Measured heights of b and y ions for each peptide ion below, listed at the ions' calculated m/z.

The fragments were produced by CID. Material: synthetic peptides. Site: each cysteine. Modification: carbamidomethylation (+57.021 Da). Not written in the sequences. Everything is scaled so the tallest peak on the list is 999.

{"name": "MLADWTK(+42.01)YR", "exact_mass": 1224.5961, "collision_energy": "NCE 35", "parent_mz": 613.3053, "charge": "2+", "peak_mz": [175.119,245.132,316.169,338.182,398.211,431.196,455.725,491.243,508.288,547.785,609.336,718.323,795.415,888.428,910.442,981.479,1051.492,1094.563], "ab": [10,250,160,180,40,190,20,90,240,90,170,90,400,90,470,999,50,50], "ion": ["y1","b2","b3","y2","y5^2","b4","y6^2","y7^2","y3","y8^2","y4","b6","y5","b7","y6","y7","b8","y8"]}

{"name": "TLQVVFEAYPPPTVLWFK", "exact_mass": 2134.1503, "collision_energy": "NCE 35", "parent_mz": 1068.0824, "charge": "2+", "peak_mz": [480.261,541.334,593.345,659.863,692.413,817.445,888.483,890.513,987.566,1017.559,1051.546,1084.619,1148.599,1247.682,1318.719,1447.762,1542.820,1594.830,1655.904,1841.984], "ab": [40,20,30,10,10,20,100,10,40,10,460,999,10,170,50,30,30,30,30,20], "ion": ["y3","b5","y4","y11^2","y5","b7","b8","y7","y8","y17^2","b9","y9","b10","y10","y11","y12","b14","y13","b15","b16"]}

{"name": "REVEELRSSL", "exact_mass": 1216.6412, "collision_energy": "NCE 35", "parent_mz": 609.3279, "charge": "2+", "peak_mz": [219.134,286.151,288.179,306.166,378.698,385.219,456.749,462.267,466.756,500.265,514.262,531.277,543.781,575.351,643.305,704.394,756.389,833.436,932.505,1061.547], "ab": [25,62,25,25,25,50,400,200,12,175,350,37,250,999,899,237,162,62,150,162], "ion": ["y2","b2","y5^2","y3","b6^2","b3","b7^2","y4","y8^2","b8^2","b4","y9^2","b9^2","y5","b5","y6","b6","y7","y8","y9"]}

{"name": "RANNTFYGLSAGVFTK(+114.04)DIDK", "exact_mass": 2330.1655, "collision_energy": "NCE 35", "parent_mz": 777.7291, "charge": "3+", "peak_mz": [262.140,342.188,352.677,375.224,417.222,434.209,456.231,462.720,490.251,519.262,540.290,557.279,562.778,568.801,598.296,604.320,626.807,647.836,676.341,704.347,732.389,749.875,800.399,814.420,833.436,867.411,887.954,921.468,924.432,938.478,978.982,980.505,995.499,1035.524,1037.516,1079.573,1088.039,1093.037,1124.548,1136.595,1195.585,1207.632,1252.607,1294.664,1351.675,1464.769,1498.744,1627.833], "ab": [50,10,20,80,30,40,20,70,270,140,70,70,150,150,40,120,450,150,170,320,390,100,50,40,519,280,40,30,420,10,160,999,20,90,330,170,10,120,140,559,160,180,200,140,100,30,20,10], "ion": ["y2","b3","b6^2","y3","y6^2","b7^2","b4","b8^2","y4","b9^2","y8^2","b5","b10^2","y9^2","b11^2","y10^2","b12^2","y11^2","b13^2","b6","y5","b14^2","b15^2","y14^2","y6","b7","y15^2","b16^2","b8","y16^2","b17^2","y7","y17^2","b18^2","b9","y8","y19^2","b19^2","b10","y9","b11","y10","b12","y11","b13","y13","b14","y14"]}

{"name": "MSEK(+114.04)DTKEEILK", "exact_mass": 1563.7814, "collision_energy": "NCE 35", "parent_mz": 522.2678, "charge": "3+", "peak_mz": [219.080,260.197,373.281,380.234,403.671,430.758,467.719,488.271,502.324,590.260,596.761,609.340,631.366,653.303,673.862,705.287,709.845,717.378,806.335], "ab": [20,10,30,20,10,999,10,30,70,10,20,170,100,60,230,270,30,899,10], "ion": ["b2","y2","y3","y6^2","b6^2","y7^2","b7^2","y8^2","y4","b4","b9^2","y9^2","y5","b10^2","y10^2","b5","b11^2","y11^2","b6"]}

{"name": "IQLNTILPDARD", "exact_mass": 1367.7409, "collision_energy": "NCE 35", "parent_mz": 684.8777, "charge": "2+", "peak_mz": [242.150,290.146,355.234,361.183,469.277,476.210,564.306,570.325,573.263,618.359,628.336,796.493,799.431,893.545,900.479,1008.572,1014.521,1079.609,1127.605], "ab": [100,20,70,260,40,60,30,100,999,130,70,280,220,10,120,40,170,20,290], "ion": ["b2","y2","b3","y3","b4","y4","y10^2","b5","y5","b11^2","y11^2","b7","y7","b8","y8","b9","y9","b10","y10"]}

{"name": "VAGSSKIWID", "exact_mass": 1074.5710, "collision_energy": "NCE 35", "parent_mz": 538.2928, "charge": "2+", "peak_mz": [171.113,228.134,247.129,315.166,402.198,415.232,433.208,453.240,471.774,488.759,530.293,643.377,674.387,761.419,829.457,848.451,905.473,942.541,976.510], "ab": [120,40,200,100,100,150,150,90,999,70,50,190,60,130,629,40,629,150,50], "ion": ["b2","b3","y2","b4","b5","b8^2","y3","y8^2","b9^2","y9^2","b6","b7","y5","y6","b8","y7","y8","b9","y9"]}

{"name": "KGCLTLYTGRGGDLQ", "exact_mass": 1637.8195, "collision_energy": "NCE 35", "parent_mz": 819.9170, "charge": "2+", "peak_mz": [260.160,346.154,351.680,375.187,432.209,459.238,469.244,489.230,540.278,560.286,575.805,604.316,632.827,645.331,647.344,673.370,690.340,702.353,746.882,755.870,803.401,836.433,937.481,966.464,994.503,1079.548,1150.604,1180.596,1264.647,1293.680,1379.674,1453.710,1492.758,1510.732], "ab": [10,20,10,10,20,70,20,20,10,100,30,40,50,80,20,310,999,270,759,220,460,120,80,619,20,340,80,400,10,100,70,50,60,190], "ion": ["y2","b3","y7^2","y3","y4","b4","b8^2","y5","y10^2","b5","b10^2","b11^2","b12^2","y6","y12^2","b6","b13^2","y7","b14^2","y14^2","y8","b7","b8","y9","b9","y10","b10","y11","b12","y12","b13","y13","b14","y14"]}

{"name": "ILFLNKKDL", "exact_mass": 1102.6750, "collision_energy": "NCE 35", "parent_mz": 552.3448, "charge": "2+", "peak_mz": [227.175,247.129,374.244,375.224,429.284,439.261,486.797,487.328,495.803,503.319,601.371,617.362,730.446,857.561,877.514,972.588,990.598], "ab": [140,130,130,80,70,500,190,999,509,60,30,160,150,90,240,20,20], "ion": ["b2","y2","b3","y3","b7^2","y7^2","b8^2","b4","y8^2","y4","b5","y5","y6","b7","y7","b8","y8"]}